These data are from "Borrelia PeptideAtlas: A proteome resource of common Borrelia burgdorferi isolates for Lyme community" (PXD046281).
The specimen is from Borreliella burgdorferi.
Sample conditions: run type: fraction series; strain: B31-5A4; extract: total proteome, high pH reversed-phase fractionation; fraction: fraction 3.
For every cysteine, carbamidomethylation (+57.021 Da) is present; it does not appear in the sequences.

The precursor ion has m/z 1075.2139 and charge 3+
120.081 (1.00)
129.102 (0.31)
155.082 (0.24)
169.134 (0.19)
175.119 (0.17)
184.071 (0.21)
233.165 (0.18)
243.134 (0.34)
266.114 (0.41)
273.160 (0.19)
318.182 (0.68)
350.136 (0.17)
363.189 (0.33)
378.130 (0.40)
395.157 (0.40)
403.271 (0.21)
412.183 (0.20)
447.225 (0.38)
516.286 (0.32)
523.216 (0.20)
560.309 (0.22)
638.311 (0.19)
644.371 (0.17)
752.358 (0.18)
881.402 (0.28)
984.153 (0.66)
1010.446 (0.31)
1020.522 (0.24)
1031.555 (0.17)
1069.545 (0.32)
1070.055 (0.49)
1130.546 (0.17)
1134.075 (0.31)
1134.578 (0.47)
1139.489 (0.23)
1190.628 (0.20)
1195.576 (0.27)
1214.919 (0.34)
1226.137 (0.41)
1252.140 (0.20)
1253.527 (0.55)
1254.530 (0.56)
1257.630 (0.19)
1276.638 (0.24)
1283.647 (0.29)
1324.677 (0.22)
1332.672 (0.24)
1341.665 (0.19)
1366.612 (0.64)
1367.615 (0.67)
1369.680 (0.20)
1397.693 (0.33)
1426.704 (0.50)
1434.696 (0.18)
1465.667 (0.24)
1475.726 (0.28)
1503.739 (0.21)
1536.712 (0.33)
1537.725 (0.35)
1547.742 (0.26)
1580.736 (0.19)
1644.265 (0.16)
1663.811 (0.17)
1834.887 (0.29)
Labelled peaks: no assignments
ID: not identified